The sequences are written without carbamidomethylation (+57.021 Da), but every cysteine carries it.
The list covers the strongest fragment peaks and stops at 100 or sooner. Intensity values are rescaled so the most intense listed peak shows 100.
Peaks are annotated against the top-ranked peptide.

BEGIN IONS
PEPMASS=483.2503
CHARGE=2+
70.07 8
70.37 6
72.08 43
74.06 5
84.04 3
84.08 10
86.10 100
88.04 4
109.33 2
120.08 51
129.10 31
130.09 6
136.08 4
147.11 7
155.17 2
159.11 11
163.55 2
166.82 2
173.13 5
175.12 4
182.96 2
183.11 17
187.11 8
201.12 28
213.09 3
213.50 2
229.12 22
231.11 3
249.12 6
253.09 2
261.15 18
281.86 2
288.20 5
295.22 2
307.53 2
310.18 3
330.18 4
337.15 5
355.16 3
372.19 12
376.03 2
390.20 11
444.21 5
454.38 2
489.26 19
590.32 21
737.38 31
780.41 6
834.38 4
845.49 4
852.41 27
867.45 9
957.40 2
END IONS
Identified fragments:
147.11  y1
261.15  y2
390.20  y3
489.26  y4
590.32  y5
737.38  y6
852.41  y7
229.12  b2
129.10  y1-18
130.09  y1-17
372.19  y3-18
201.12  a2
231.11  int(FT-18)
249.12  int(FT)
444.21  int(TVEN)
72.08  immonium V
74.06  immonium T
84.04  immonium E-18
84.08  immonium K-17
86.10  immonium L/I
88.04  immonium D
120.08  immonium F
Top hit: LDFTVENK, 99%
Chemical formula: C43H68N10O15
Monoisotopic mass: 964.4866 Da
Mass error: -0.5 ppm
Intensity explained: 78%
Bonds covered: 7 of 7

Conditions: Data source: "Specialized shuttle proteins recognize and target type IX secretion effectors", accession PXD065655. Biological source: Flavobacterium johnsoniae. Sample conditions: strain: CJ1827 (streptomycin-resistant derivative of ATCC 17061); material: cell lysate; medium: Casitone Yeast Extract (CYE); extract: anti-GFP co-immunoprecipitation after DSSO cross-linking. Digestion: trypsin. The spectra were recorded on Q Exactive Plus. Fragments with a clear isotope pattern were recalculated as singly charged ions.